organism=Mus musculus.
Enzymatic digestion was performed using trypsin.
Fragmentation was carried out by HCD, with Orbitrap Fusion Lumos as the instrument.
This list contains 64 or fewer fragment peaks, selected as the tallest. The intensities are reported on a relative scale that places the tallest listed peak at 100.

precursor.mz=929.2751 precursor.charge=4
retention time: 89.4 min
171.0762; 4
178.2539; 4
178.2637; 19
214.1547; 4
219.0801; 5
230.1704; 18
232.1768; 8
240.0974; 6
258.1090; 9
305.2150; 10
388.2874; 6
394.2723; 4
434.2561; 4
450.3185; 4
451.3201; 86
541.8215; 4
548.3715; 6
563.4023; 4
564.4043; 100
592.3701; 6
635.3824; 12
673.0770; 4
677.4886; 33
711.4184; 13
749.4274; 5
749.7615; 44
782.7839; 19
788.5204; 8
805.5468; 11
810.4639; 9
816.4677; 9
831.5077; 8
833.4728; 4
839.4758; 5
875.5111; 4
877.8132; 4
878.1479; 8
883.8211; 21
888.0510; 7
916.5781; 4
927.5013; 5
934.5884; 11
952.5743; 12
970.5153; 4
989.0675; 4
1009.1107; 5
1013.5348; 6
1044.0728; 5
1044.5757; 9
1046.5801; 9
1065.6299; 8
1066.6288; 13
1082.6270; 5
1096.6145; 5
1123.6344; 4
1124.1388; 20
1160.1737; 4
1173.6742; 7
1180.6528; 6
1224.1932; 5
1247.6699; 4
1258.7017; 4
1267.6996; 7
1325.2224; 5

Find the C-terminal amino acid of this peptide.
Lysine [K].

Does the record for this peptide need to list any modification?
Yes - a TMTpro tag on the N-terminus, a TMTpro tag on K2, a TMTpro tag on K6, deamidation on N15 and a TMTpro tag on K21.

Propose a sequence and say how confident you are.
{"[TMTpro]-EK[TMTpro]SEFK[TMTpro]LELDDVTSN[Deamidated]MEQIIK[TMTpro]": "95%"}

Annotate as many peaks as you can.
240.0974,internal-EQ-H2O
258.1090,internal-EQ
305.2150,tag ion
434.2561,b1
451.3201,y1
541.8215,b4++
564.4043,y2
592.3701,b7+++
635.3824,b8+++
673.0770,b9+++
677.4886,y3
711.4184,b10+++
749.7615,b11+++
782.7839,b12+++
788.5204,y4-NH3
805.5468,y4
816.4677,b13+++
831.5077,b6++
878.1479,y17+++
883.8211,b15+++
888.0510,b7++
916.5781,y5-H2O
927.5013,b16+++
934.5884,y5
952.5743,b8++
1009.1107,b9++
1065.6299,y6
1066.6288,b10++
1082.6270,b4
1124.1388,b11++
1173.6742,b12++
1180.6528,y7
1224.1932,b13++
1258.7017,b14-H2O++
1267.6996,y8
1325.2224,b15++

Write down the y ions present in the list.
y1, y2, y3, y4, y5, y6, y7, y8 and y17.

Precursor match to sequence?
The error is +3.3 ppm relative to the theoretical m/z of 929.2721.

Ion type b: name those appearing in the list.
b1, b4, b6, b7, b8, b9, b10, b11, b12, b13, b15 and b16.

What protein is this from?
Myosin-6 (Myh6, Q02566), residues 1222 to 1242 (shared; other genes: 1).